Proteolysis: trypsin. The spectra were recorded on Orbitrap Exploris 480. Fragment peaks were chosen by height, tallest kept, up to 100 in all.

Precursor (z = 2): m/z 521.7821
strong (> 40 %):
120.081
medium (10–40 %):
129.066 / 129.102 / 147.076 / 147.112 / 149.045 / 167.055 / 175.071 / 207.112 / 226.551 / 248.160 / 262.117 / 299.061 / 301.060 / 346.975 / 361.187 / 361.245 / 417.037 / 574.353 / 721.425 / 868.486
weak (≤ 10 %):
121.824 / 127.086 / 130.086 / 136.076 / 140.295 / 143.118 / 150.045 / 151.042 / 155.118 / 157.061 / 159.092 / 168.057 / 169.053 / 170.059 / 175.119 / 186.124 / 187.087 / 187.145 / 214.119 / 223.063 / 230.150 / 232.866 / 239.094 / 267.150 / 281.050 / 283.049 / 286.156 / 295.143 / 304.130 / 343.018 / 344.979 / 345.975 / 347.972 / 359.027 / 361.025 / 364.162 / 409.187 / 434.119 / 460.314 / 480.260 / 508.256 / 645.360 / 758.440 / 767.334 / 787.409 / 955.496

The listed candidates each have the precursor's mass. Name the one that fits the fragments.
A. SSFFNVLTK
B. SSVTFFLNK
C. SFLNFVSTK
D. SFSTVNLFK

A, i.e. SSFFNVLTK. Match counts for b and y ions: 8 for A, 3 for B, 2 for C and 2 for D.

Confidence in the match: almost certain
Fragment ions:
ion	m/z
y1 +K	147.112
y2 +T	248.160
y3 +L	361.245
y4 +V	460.314
y5 +N	574.353
y6 +F	721.425
y7 +F	868.486
b2 +SS	175.071
y1-H2O	129.102
y1-NH3	130.086
y2-H2O	230.150
b2-H2O	157.061
b3-H2O	304.130
a2	147.076
internal NV-CO	186.124
internal NV	214.119
internal FN	262.117
internal FF-CO	267.150
internal FF	295.143
internal FNV	361.187
internal FFN	409.187
internal FFNV	508.256
imm(F)	120.081